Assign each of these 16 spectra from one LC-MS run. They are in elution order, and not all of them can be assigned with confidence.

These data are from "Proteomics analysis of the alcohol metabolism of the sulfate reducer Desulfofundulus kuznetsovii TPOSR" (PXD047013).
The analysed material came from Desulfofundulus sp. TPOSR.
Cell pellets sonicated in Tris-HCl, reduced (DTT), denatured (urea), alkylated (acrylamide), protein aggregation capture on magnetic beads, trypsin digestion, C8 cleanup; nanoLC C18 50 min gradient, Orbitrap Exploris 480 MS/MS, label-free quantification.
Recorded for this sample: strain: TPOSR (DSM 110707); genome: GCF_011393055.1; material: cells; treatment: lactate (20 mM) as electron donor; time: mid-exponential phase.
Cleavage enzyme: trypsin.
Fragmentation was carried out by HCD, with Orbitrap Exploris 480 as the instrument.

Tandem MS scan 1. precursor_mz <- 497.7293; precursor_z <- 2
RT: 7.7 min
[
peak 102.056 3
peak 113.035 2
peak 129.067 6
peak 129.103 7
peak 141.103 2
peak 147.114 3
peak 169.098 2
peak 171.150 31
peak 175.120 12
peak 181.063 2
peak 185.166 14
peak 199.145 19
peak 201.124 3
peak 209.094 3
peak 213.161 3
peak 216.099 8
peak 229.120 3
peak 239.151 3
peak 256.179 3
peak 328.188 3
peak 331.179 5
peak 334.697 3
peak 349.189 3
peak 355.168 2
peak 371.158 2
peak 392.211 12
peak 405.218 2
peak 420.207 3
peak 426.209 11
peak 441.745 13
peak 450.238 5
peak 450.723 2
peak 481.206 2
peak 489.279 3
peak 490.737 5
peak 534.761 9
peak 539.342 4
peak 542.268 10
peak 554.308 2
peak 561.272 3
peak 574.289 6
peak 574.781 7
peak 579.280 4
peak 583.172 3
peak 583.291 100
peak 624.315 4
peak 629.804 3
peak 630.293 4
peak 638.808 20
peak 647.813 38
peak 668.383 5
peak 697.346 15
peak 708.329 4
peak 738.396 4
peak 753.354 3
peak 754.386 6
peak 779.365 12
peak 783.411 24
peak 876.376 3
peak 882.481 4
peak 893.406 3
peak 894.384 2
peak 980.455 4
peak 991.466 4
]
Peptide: TNAEETW[+15.9949]K
Certainty: 0.40
Ion assignments: 102.056 immonium E, 129.103 y1-H2O, 147.114 y1, 216.099 b2, 331.179 y2-H2O, 349.189 y2, 450.238 y3, 561.272 y4-H2O, 579.280 y4, 708.329 y5, 779.365 y6, 876.376 y7-NH3, 893.406 y7

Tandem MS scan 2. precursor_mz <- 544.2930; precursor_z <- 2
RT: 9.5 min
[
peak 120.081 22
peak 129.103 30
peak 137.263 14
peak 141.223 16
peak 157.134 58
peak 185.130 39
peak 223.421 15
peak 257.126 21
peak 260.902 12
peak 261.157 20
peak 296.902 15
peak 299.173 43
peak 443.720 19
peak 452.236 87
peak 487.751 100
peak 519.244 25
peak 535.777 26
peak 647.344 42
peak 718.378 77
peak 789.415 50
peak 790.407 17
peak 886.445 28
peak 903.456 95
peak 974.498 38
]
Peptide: LANAAKEEGGK
Certainty: 0.99
Cleavages seen: 7 of 10
Ion assignments: 129.103 y1-H2O, 157.134 a2, 185.130 b2, 257.126 int. ANA, 261.157 y3, 299.173 b3, 443.720 y9-NH3²⁺, 452.236 y9²⁺, 487.751 y10²⁺, 519.244 y5, 535.777 prec-NH3²⁺, 647.344 y6, 718.378 y7, 789.415 y8, 903.456 y9, 974.498 y10

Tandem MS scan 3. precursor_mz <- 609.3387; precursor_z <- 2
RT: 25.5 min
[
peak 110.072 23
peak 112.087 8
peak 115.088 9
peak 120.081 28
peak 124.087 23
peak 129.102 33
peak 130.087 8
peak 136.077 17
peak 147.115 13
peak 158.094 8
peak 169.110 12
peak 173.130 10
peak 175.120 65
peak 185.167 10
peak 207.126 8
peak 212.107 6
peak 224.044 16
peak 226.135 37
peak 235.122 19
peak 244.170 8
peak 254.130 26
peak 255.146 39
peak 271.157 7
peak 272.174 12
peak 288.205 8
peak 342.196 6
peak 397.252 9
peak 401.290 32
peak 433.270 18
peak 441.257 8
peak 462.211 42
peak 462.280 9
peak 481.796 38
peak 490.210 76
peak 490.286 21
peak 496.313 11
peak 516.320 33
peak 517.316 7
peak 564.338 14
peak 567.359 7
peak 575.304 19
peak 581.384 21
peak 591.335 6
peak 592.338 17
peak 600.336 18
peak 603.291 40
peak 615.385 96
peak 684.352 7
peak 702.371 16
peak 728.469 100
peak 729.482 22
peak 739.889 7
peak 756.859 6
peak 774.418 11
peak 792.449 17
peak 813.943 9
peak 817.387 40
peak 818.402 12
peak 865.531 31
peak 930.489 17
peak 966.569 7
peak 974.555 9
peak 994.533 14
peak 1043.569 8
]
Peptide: [-18.0106]-EGSPHIVDLIR
Certainty: 0.70
Ion assignments: 110.072 immonium H, 112.087 immonium R-NH3, 158.094 y1-NH3, 175.120 y1, 207.126 int. PH-CO, 235.122 int. PH, 288.205 y2, 401.290 y3, 433.270 y7²⁺, 462.211 a5, 481.796 y8²⁺, 490.210 b5, 516.320 y4, 600.336 prec-H2O²⁺, 603.291 b6, 615.385 y5, 684.352 b7-H2O, 702.371 b7, 728.469 y6, 817.387 b8, 865.531 y7, 1043.569 b10

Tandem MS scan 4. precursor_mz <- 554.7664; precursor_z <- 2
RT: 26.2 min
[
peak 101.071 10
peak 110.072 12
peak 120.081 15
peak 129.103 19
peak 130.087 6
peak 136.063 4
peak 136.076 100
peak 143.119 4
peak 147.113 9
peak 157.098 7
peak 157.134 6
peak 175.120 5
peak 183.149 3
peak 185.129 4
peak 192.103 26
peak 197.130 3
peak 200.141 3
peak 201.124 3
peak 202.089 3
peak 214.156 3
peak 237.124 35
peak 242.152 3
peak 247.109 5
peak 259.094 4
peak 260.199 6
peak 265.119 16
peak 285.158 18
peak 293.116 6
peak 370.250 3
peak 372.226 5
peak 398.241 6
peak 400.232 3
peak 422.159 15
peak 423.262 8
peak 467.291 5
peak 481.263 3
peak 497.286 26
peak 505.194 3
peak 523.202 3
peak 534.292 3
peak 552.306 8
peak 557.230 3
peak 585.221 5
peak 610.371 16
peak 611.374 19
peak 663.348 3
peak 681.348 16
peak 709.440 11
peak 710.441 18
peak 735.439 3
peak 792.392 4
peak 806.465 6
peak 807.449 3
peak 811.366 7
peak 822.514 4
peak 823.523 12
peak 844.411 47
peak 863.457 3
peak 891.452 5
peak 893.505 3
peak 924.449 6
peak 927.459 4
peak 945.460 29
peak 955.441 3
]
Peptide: unassigned

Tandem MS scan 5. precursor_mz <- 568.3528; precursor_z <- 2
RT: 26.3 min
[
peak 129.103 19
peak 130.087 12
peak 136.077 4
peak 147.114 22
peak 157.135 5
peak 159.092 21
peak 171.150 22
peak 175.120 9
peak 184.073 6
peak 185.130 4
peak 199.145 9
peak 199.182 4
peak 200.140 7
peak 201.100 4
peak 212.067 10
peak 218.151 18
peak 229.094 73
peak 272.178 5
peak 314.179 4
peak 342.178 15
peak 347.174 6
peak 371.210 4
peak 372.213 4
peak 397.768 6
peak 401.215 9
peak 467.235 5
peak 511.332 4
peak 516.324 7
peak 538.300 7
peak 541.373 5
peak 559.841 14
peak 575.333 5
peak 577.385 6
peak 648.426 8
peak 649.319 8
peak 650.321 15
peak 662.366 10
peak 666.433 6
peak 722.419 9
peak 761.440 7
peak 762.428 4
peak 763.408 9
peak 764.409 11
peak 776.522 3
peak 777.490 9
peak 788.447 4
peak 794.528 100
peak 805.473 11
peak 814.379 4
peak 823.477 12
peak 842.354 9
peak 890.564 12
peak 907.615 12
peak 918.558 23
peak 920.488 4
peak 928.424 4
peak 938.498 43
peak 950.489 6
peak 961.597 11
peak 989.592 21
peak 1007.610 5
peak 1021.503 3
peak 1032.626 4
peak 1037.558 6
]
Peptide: NNIPRPLLAK
Certainty: 0.99
Cleavages seen: 7 of 9
Ion assignments: 129.103 y1-H2O, 130.087 y1-NH3, 147.114 y1, 157.135 int. LA-CO, 185.130 int. LA, 200.140 y2-H2O, 201.100 a2, 212.067 b2-NH3, 218.151 y2, 229.094 b2, 342.178 b3, 397.768 y7²⁺, 511.332 y9²⁺, 541.373 y5, 559.841 prec-NH3²⁺, 577.385 int. PRPLL, 648.426 int. PRPLLA, 788.447 b7-NH3, 794.528 y7, 805.473 b7, 890.564 a8, 907.615 y8, 918.558 b8, 961.597 a9, 989.592 b9

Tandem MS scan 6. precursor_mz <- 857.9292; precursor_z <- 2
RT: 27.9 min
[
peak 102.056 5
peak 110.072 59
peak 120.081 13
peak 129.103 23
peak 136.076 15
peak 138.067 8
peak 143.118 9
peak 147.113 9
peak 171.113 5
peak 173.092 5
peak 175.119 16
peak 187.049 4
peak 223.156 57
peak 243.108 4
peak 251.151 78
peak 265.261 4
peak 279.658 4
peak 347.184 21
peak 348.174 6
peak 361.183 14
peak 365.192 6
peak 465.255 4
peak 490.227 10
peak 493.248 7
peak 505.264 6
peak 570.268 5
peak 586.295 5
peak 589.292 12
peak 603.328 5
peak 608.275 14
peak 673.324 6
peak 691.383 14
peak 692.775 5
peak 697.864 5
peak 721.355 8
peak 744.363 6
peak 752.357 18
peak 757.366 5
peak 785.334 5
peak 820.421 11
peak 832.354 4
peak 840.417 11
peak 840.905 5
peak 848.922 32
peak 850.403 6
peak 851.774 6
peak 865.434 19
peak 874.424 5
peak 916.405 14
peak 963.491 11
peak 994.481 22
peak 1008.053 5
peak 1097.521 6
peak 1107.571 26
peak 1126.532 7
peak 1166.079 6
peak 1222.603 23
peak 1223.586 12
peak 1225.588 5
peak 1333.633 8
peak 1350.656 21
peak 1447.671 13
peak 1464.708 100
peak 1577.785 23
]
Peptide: unknown

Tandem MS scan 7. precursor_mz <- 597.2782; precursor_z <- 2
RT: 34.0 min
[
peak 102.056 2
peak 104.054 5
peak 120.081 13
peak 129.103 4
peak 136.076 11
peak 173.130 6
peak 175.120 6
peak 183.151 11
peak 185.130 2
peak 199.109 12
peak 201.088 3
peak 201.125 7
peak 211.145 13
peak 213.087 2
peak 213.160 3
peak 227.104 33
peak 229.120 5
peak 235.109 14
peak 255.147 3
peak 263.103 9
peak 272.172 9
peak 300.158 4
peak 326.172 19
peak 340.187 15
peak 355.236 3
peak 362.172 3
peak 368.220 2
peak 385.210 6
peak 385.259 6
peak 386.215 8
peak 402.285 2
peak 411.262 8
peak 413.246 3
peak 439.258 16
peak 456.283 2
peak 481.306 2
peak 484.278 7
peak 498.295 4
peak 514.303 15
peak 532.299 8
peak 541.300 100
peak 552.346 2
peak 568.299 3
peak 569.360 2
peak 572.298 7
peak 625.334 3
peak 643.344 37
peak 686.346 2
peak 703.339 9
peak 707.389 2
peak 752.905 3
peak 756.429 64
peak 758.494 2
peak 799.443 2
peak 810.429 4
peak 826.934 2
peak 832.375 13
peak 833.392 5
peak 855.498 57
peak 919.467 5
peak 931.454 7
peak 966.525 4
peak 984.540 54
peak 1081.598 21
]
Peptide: DFVEMWPNR
Certainty: 0.80
Lower-ranked matches: DFVEMWNPR (0.05)
Ion assignments (top candidate): 102.056 immonium E, 104.054 immonium M, 120.081 immonium F, 175.120 y1, 235.109 a2, 263.103 b2, 362.172 b3, 386.215 y3, 572.298 y4, 703.339 y5, 832.375 y6, 931.454 y7

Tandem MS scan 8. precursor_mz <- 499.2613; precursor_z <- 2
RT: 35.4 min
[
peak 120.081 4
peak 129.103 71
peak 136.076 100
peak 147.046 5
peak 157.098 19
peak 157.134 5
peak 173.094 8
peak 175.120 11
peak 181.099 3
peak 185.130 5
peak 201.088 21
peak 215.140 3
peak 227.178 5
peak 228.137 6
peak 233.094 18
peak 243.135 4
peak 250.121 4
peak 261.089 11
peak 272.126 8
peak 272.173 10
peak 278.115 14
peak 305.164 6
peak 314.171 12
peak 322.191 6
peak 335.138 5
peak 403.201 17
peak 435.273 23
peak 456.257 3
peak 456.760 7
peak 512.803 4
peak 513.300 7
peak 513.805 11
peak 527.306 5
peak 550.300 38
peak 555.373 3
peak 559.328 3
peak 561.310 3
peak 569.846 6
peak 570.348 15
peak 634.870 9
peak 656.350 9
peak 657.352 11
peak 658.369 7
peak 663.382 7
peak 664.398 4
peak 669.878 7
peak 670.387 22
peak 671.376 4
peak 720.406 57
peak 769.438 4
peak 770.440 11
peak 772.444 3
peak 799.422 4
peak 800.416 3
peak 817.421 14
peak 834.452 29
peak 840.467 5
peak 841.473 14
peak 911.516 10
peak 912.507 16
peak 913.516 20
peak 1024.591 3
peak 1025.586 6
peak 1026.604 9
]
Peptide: YNGLDIFR
Certainty: 0.99
Cleavages seen: 7 of 7
Ion assignments: 120.081 immonium F, 136.076 immonium Y, 175.120 y1, 250.121 a2, 261.089 b2-NH3, 278.115 b2, 305.164 y2-NH3, 322.191 y2, 335.138 b3, 435.273 y3, 550.300 y4, 663.382 y5, 720.406 y6, 817.421 y7-NH3, 834.452 y7

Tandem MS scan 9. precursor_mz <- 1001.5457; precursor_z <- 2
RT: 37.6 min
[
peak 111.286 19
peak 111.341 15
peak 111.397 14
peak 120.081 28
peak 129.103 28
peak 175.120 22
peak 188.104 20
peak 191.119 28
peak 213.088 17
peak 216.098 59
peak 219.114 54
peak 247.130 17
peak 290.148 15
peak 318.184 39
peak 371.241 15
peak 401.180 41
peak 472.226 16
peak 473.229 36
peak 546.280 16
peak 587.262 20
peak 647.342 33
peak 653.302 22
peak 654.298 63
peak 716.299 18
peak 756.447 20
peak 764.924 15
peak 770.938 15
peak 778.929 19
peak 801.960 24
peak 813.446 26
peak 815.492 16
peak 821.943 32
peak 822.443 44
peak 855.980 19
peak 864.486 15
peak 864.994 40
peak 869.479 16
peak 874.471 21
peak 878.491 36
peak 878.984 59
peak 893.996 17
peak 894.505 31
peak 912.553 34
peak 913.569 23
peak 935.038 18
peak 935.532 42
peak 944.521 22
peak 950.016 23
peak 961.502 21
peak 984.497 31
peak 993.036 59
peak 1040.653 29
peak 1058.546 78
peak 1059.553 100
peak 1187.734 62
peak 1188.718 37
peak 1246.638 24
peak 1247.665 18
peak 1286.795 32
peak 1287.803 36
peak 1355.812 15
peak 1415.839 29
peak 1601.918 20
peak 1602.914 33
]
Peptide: no confident match

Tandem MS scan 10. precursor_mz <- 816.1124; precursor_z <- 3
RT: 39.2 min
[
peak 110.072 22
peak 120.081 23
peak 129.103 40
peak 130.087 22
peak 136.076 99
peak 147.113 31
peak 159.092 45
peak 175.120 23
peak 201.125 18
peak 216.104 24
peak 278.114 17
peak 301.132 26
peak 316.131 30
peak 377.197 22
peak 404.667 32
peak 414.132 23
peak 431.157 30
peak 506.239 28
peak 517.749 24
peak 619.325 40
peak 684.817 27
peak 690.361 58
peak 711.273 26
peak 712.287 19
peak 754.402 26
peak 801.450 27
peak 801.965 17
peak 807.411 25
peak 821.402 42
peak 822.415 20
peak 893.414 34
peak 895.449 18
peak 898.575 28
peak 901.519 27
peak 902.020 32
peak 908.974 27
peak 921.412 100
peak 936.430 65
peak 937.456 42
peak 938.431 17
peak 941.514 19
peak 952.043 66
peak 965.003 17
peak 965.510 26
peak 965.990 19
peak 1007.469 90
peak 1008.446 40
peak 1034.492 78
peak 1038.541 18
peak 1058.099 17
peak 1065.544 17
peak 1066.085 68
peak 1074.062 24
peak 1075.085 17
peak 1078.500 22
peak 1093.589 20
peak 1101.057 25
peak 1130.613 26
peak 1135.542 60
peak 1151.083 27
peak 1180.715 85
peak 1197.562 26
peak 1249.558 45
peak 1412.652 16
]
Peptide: none found

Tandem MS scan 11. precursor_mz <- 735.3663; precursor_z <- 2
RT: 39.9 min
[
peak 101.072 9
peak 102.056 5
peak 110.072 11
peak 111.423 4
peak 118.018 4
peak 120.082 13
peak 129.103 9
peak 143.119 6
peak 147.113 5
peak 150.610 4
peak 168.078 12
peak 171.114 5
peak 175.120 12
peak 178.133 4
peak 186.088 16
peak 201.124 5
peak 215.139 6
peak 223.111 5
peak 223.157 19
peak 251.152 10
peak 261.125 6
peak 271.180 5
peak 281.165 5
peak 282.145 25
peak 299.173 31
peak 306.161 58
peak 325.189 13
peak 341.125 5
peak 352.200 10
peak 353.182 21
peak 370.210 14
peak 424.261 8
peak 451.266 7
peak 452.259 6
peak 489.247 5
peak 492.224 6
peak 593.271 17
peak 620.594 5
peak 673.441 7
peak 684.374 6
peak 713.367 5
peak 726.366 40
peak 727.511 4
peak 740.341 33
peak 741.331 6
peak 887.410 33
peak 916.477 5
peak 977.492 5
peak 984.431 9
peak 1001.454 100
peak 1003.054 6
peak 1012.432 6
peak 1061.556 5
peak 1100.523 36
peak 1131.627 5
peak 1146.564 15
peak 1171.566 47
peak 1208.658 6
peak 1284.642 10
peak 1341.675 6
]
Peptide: none found

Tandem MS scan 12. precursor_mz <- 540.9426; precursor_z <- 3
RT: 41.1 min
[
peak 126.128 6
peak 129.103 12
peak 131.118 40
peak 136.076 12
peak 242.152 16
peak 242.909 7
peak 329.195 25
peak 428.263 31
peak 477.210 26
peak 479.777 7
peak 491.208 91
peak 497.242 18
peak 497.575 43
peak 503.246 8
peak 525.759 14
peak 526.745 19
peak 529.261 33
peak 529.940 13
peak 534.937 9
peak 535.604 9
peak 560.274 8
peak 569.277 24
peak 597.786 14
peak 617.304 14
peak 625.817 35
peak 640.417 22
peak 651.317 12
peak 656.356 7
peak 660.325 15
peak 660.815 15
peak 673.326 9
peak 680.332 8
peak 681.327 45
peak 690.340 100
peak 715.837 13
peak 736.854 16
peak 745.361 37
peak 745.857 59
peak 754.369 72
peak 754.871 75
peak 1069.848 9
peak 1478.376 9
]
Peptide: LQELSGWEVLVGPR and a calcium ion in place of two protons (+37.947 Da), position not fixed by the fragments
Certainty: 0.90
Ion assignments: 242.152 b2, 329.195 y3, 428.263 y4, 497.242 y8²⁺, 503.246 y13³⁺, 525.759 y9²⁺, 534.937 prec-H2O³⁺, 560.274 y10-H2O²⁺, 569.277 y10²⁺, 617.304 y11-NH3²⁺, 625.817 y11²⁺, 640.417 y6, 681.327 y12-H2O²⁺, 690.340 y12²⁺, 745.361 y13-H2O²⁺, 745.857 y13-NH3²⁺, 754.369 y13²⁺, 754.871 y13²⁺ isotope

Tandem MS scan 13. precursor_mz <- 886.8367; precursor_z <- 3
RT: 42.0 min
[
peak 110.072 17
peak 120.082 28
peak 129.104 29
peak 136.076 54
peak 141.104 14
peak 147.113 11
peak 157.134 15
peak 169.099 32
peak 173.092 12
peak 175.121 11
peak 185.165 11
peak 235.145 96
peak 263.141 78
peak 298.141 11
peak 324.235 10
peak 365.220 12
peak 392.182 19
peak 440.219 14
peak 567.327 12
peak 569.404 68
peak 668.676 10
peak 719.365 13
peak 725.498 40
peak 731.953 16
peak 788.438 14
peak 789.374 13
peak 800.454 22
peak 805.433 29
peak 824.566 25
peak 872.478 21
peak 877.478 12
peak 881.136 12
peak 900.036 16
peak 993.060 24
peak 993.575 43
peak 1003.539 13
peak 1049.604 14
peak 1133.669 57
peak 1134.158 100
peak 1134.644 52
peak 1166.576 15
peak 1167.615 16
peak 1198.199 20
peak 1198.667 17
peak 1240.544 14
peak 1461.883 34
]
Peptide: VYEPAIWVTHPTPDQVVGVPLLVK with an M+1 precursor
Certainty: 0.90
Cleavages seen: 10 of 23
Ion assignments: 110.072 immonium H, 129.104 y1-H2O, 136.076 immonium Y, 141.104 int. PA-CO, 147.113 y1, 169.099 int. PA, 235.145 a2, 263.141 b2, 298.141 int. EPA, 392.182 b3, 440.219 int. PDQV, 569.404 y5, 725.498 y7, 824.566 y8, 900.036 y17²⁺, 993.060 y18²⁺, 1049.604 y19²⁺, 1133.669 y21²⁺, 1198.199 y22²⁺, 1461.883 y14

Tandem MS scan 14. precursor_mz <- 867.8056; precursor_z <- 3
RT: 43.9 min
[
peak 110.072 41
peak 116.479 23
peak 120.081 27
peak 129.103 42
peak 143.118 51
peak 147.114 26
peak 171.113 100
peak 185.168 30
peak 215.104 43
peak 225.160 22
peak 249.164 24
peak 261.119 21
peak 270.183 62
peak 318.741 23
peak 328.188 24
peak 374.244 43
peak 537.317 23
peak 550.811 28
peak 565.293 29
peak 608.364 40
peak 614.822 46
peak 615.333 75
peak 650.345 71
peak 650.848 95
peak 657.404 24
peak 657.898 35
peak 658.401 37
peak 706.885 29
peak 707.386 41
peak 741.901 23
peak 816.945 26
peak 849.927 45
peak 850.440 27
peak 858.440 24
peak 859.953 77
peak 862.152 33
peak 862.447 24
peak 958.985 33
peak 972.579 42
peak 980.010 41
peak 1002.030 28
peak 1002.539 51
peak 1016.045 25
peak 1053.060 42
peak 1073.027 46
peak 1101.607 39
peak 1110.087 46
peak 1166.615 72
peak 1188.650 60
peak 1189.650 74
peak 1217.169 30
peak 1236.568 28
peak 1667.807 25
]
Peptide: AVVINTHQ[+0.9840]VHEAISESLEAVVGAVK
Certainty: 0.65
Lower-ranked matches: AVVIN[+0.9840]THQVHEAISESLEAVVGAVK (0.30)
Ion assignments (top candidate): 110.072 immonium H, 129.103 y1-H2O, 143.118 a2, 147.114 y1, 171.113 b2, 270.183 b3, 374.244 y4, 550.811 b10²⁺, 615.333 b11²⁺, 650.848 b12²⁺, 707.386 b13²⁺, 741.901 b14-H2O²⁺, 849.927 b16-H2O²⁺, 850.440 b16-NH3²⁺, 972.579 y10, 980.010 b18²⁺, 1002.539 y19²⁺, 1053.060 y20²⁺, 1101.607 y11, 1110.087 y21²⁺, 1166.615 y22²⁺, 1188.650 y12, 1189.650 y12 isotope

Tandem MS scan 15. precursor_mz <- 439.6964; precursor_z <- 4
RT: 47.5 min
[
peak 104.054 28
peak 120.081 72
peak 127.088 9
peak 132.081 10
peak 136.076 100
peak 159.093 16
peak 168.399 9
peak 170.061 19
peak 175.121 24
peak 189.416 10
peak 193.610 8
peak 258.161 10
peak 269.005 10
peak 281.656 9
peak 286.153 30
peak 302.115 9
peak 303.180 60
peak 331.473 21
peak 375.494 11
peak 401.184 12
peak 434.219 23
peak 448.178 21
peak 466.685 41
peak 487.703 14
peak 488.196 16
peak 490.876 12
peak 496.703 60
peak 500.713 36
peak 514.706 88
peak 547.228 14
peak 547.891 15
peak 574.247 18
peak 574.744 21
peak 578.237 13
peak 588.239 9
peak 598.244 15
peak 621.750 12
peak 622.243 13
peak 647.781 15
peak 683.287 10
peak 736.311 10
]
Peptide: VWDLSYPEFFMQR with a calcium ion in place of two protons (+37.947 Da) (unlocalised)
Certainty: 0.90
Ion assignments: 104.054 immonium M, 120.081 immonium F, 136.076 immonium Y, 159.093 immonium W, 175.121 y1, 258.161 a2, 286.153 b2, 302.115 int. WD, 303.180 y2, 401.184 b3, 434.219 y3, 448.178 y6²⁺, 487.703 y7-H2O²⁺, 488.196 y7-NH3²⁺, 496.703 y7²⁺, 578.237 y8²⁺, 621.750 y9²⁺

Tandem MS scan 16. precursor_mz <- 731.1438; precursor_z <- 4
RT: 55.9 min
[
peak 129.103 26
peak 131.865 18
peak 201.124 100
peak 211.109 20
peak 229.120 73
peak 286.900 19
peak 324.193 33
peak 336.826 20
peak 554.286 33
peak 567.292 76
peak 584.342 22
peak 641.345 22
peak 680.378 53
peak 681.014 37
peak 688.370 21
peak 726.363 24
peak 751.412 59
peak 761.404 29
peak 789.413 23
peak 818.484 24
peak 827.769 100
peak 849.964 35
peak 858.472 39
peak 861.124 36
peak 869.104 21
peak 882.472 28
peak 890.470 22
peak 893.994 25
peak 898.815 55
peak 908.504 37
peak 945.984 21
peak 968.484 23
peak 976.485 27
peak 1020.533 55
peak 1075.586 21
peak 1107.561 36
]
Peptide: EVLVAEKIPLELLTEVPQMALTSGFR + a calcium ion in place of two protons (+37.947 Da) (site open)
Certainty: 0.40
Ion assignments: 201.124 a2, 211.109 b2-H2O, 229.120 b2, 324.193 b3-H2O, 554.286 y10²⁺, 567.292 y5, 641.345 b6, 680.378 y6, 751.412 y7, 827.769 y22³⁺, 849.964 b15-NH3²⁺, 858.472 b15²⁺, 1020.533 b18²⁺, 1107.561 y10